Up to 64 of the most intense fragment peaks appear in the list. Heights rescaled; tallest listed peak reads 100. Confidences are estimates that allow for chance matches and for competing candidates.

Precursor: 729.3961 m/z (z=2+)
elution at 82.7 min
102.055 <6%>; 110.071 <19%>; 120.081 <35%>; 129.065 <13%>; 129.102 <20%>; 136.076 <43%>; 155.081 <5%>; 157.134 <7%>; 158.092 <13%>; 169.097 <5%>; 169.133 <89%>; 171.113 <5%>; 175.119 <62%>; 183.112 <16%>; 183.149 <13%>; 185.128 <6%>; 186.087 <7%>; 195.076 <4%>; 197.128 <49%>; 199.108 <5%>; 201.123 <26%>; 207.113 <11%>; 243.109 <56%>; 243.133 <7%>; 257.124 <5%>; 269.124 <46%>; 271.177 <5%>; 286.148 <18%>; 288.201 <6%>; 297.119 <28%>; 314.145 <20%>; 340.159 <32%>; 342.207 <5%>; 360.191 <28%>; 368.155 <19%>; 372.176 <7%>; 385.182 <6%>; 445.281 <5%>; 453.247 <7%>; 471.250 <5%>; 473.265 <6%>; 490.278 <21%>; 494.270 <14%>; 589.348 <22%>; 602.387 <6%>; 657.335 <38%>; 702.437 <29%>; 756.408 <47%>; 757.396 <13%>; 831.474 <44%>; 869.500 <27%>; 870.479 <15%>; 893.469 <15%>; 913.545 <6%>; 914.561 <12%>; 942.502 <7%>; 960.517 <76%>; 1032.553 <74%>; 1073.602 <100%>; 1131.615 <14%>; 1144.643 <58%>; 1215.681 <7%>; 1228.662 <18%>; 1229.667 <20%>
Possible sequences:
1) AGNAALEEIVMAIR (prob. 0.99)
Formula: C62H108N18O20S | Precursor mass error: +4.7 ppm | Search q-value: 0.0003 | Protein match: 2-isopropylmalate synthase (leuA, A0A1I7N3Z1)
Fragment assignments: {"immonium E": 102.055, "b2": 129.065, "internal-AL-28": 157.134, "y1-17": 158.092, "y1": 175.119, "internal-AL": 185.128, "internal-NA": 186.087, "b3": 243.109, "internal-LE": 243.133, "internal-NAA": 257.124, "y2-17": 271.177, "y2": 288.201, "b4-17": 297.119, "b4": 314.145, "b5-17": 368.155, "internal-LEE": 372.176, "b5": 385.182, "y4": 490.278, "y5": 589.348, "y6": 702.437, "y7": 831.474, "y8-18": 942.502, "y8": 960.517, "y9": 1073.602, "y10": 1144.643, "y11": 1215.681}

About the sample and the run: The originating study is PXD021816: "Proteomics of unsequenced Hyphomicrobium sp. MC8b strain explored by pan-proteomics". Organism(s): Hyphomicrobium sp. MC8b. Cell pellets lysed in LDS buffer with bead beating; short SDS-PAGE, single gel band in-gel trypsin digestion; nanoLC C18 90-min gradient on Q Exactive HF, Top20 data-dependent HCD, label-free quantification. The sample: strain: MC8b; material: cells; medium: mineral minimal medium; time: exponential phase; genome: PRJEB40967. The protease used was trypsin. Instrument: Q Exactive HF.